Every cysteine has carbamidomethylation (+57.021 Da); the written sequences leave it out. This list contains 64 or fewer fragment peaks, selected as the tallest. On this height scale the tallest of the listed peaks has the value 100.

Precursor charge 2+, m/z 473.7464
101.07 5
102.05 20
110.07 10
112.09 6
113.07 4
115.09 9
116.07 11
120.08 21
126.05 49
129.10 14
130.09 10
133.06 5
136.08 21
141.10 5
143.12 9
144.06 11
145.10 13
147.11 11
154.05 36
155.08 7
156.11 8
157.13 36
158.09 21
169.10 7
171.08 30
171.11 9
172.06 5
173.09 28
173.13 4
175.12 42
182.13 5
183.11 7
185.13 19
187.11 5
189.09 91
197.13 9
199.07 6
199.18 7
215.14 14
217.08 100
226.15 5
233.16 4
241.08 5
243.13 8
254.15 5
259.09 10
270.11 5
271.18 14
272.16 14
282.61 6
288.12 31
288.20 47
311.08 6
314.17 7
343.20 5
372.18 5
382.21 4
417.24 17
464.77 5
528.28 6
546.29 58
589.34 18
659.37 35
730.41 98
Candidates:
* SEAIEELR, probability 0.99
Elemental formula: C39H67N11O16; Calculated monoisotopic mass: 945.4767 Da; Error: +1.6 ppm; Share of listed intensity explained: 61%; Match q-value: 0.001; Protein: BMA-LAM-2, isoform d (bma-lam-2, A0A0J9XNX7); Observed mass: 945.478 Da
Fragment matches: 102.05 -> E immonium, 112.09 -> R-NH3 immonium, 157.13 -> internal AI-CO, 158.09 -> y1-NH3, 175.12 -> y1, 185.13 -> internal AI, 189.09 -> a2, 199.07 -> b2-H2O, 215.14 -> internal IE-CO, 217.08 -> b2, 241.08 -> internal EE-H2O, 243.13 -> internal IE, 259.09 -> internal EE, 270.11 -> b3-H2O, 271.18 -> y2-NH3, 288.12 -> b3, 288.20 -> y2, 314.17 -> internal EAI, 372.18 -> internal IEE, 417.24 -> y3, 528.28 -> y4-H2O, 546.29 -> y4, 659.37 -> y5, 730.41 -> y6

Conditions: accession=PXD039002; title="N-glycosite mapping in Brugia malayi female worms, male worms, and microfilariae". The sample analysed here came from Brugia malayi. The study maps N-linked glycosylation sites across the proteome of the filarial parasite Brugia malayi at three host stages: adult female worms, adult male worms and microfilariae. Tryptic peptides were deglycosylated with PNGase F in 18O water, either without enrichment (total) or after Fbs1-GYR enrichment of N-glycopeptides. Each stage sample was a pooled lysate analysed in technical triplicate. The enzyme used for digestion was trypsin. Mass spectrometer Q Exactive, fragmentation HCD.